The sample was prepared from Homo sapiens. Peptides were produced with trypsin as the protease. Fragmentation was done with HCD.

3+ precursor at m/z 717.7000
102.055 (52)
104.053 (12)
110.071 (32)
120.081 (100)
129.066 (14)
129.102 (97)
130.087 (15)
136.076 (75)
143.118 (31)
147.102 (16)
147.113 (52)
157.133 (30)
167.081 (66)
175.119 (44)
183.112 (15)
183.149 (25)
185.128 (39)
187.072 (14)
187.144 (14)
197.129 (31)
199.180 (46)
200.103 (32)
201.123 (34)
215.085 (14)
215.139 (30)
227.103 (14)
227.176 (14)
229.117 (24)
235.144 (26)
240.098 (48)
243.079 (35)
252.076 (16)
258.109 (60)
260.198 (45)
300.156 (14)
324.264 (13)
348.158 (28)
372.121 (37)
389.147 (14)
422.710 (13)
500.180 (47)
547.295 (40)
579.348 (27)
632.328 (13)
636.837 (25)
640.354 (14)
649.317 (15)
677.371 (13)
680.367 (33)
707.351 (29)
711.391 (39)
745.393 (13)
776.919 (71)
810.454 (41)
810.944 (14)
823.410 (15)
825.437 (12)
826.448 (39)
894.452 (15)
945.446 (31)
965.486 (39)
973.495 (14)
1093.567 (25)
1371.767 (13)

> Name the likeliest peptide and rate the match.
[Gln->pyro-Glu]-QMEQVAQFLKAAEDYGVIK, 99%

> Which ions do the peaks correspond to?
147.113 y1, 260.198 y2, 579.348 y5, 823.410 y7, 894.452 y8, 965.486 y9, 547.295 y10 2+, 677.371 y12 2+, 776.919 y14 2+, 826.448 y15 2+, 243.079 b2, 372.121 b3, 500.180 b4, 129.102 y1-H2O, 130.087 y1-NH3, 215.085 a2, 389.147 internal-MEQ, 102.055 Imm-E, 104.053 Imm-M, 120.081 Imm-F, 136.076 Imm-Y

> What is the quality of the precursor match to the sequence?
The calculated m/z equals 717.6979; accordingly, the error equals +3.0 ppm.